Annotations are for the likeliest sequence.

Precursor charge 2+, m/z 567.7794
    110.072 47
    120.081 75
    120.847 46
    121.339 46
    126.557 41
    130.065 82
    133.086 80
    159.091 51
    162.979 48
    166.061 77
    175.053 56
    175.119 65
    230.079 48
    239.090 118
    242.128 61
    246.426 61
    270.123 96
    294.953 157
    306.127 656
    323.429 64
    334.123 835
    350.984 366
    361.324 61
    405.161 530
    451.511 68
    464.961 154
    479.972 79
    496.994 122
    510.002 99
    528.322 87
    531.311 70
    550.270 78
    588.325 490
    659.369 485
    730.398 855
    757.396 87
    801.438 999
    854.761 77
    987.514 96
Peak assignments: 175.119 is y1 +R | 531.311 is y4 +GLW | 588.325 is y5 +G | 659.369 is y6 +A | 730.398 is y7 +A | 801.438 is y8 +A | 987.514 is y9 +W | 334.123 is b2 +M[+15.9949]W | 405.161 is b3 +A | 270.123 is b2-CH4SO | 306.127 is a2 | 159.091 is immonium W
Interpretation: M[+15.9949]WAAAGGLWR
Certainty: 0.99
Molecular formula: C52H75N15O12S
Calculated monoisotopic mass: 1133.5440 Da
Share of listed intensity explained: 69%
Backbone bonds with an ion: 7 of 9
Species: Homo sapiens
Measured neutral mass: 1133.544 Da
Order not shown by the fragments: G7-W9

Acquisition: Source species: Homo sapiens. Peptides were produced with trypsin as the protease. Dissociation method: HCD.